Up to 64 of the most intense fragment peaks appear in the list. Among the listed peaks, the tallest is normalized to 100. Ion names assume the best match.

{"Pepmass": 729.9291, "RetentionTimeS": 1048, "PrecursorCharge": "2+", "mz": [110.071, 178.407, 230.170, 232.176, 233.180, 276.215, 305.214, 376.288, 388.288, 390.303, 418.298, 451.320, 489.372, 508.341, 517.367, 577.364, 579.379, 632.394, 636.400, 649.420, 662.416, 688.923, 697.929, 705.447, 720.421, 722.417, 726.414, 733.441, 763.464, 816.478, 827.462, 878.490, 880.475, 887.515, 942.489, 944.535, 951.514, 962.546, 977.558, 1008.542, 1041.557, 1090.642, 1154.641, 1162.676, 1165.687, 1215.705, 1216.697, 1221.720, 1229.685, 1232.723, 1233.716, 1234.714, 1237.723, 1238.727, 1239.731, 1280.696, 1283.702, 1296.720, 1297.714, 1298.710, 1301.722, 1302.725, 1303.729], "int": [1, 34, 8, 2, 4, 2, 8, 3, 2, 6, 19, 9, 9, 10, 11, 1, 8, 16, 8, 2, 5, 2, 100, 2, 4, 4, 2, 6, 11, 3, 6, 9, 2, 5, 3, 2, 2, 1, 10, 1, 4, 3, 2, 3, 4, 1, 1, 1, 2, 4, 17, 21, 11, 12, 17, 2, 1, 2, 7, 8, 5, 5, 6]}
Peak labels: 451.320 = y1 +K(+304.21), 508.341 = y2 +G, 579.379 = y3 +A, 726.414 = y4 +M(+15.99), 827.462 = y5 +T, 942.489 = y6 +D, 1041.557 = y7 +V, 418.298 = b1 +(+304.21)-L, 517.367 = b2 +V, 632.394 = b3 +D, 733.441 = b4 +T, 880.475 = b5 +M(+15.99), 951.514 = b6 +A, 1008.542 = b7 +G, 662.416 = y4-CH4SO, 763.464 = y5-CH4SO, 878.490 = y6-CH4SO, 977.558 = y7-CH4SO, 816.478 = b5-CH4SO, 887.515 = b6-CH4SO, 944.535 = b7-CH4SO, 390.303 = a1, 489.372 = a2, 705.447 = a4, 697.929 = parent-CH4SO(2+), 305.214 = intact tag
Possible identities:
* (+304.21)-LVDTM(+15.99)AGK(+304.21)	firm, 99%
Calculated monoisotopic mass: 1457.8409 Da | Mass error: +1.9 ppm | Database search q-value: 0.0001 | From protein: Mediator of RNA polymerase II transcription subunit 23 (MED23, Q9ULK4) | Taxon: Homo sapiens | Precursor neutral mass: 1457.844 Da | Order taken from the database: none

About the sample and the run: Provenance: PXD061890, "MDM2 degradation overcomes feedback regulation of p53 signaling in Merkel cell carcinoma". Species: Homo sapiens. The proteins had been digested by trypsin. MS/MS on Orbitrap Fusion Lumos, fragmentation by HCD.